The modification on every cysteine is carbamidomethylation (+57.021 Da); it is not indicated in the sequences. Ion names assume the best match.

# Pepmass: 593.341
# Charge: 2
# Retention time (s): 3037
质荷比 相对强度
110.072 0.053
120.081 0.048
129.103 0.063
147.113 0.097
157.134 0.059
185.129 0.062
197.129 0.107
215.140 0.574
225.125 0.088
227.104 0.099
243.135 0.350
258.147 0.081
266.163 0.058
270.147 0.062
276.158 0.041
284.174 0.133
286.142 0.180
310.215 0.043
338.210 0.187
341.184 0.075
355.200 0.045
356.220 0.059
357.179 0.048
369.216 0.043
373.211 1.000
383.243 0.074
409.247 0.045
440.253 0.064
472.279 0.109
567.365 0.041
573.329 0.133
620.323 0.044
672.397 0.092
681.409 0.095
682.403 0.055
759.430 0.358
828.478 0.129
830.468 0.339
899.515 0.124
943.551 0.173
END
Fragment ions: y1 +K at 147.11, y2 +E at 276.16, y3 +P at 373.21, y4 +V at 472.28, y5 +T at 573.33, y6 +V at 672.40, y7 +S at 759.43, y8 +A at 830.47, y9 +L at 943.55, b2 +EL at 243.14, b3 +L at 356.22, y1-H2O at 129.10, y2-H2O at 258.15, y3-H2O at 355.20, b2-H2O at 225.13, b3-H2O at 338.21, b4-H2O at 409.25, a2 at 215.14, int. LA-CO at 157.13, int. LA at 185.13, int. VP at 197.13, int. PE at 227.10
First choice: ELLASVTVPEK (secure, 99%)
Mods: none | Elemental formula: C53H92N12O18 | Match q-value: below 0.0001 | Source protein: Pigment epithelium-derived factor (SERPINF1, A0A6J2FNH8) | Taxon: Zalophus californianus | Neutral mass: 1184.667 Da | Order not fixed by the main ion series: E1-L2
Apparently also in the isolation window: DGLAFNAIVHK, 2+, precursor 592.83. Ions: y2 at 284.17, b3 at 286.14, b4 at 357.18, y3 at 383.24, y5 at 567.37, y6 at 681.41, y7 at 828.48, y8 at 899.52

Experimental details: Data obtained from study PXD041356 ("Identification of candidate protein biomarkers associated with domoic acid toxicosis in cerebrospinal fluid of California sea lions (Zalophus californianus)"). The sample is from Zalophus californianus. Recorded for this sample: material: cerebrospinal fluid; setting: stranded animals in rehabilitation, collected post-mortem. Peptides were generated by digestion with trypsin. Spectra from Orbitrap Fusion Lumos.